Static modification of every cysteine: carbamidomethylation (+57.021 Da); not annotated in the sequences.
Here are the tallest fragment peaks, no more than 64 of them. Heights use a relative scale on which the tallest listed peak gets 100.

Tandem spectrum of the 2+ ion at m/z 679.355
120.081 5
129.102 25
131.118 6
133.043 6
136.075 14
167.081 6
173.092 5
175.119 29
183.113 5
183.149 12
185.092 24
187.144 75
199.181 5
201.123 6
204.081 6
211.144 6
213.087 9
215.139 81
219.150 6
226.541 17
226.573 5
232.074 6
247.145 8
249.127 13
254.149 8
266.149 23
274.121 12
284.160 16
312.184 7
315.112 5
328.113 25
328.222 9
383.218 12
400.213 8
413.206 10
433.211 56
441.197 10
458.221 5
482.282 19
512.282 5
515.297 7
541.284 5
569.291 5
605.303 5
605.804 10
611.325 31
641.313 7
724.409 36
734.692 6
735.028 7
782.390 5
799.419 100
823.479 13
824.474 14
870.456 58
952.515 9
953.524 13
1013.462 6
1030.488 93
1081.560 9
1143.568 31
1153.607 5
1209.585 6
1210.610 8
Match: TLICAPNLNWR
Assignment confidence: secure
Theoretical neutral mass: 1356.6972 Da
Matched intensity: 48%
Organism: Fervidobacterium pennivorans
Marked peaks:
Imm-C(cam) 133.043
y1 175.119
a2 187.144
int(CA-CO) 204.081
b2 215.139
int(CA) 232.074
int(IC) 274.121
b3 328.222
y6²⁺ 400.213
b5-H2O 541.284
y6-NH3 782.390
y6 799.419
y7 870.456
y8-NH3 1013.462
y8 1030.488
y9 1143.568

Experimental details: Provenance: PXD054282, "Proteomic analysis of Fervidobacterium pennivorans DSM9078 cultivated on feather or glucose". The analysed material came from Fervidobacterium pennivorans DSM 9078. Digestion enzyme: trypsin. Spectra were acquired on Orbitrap Exploris 480.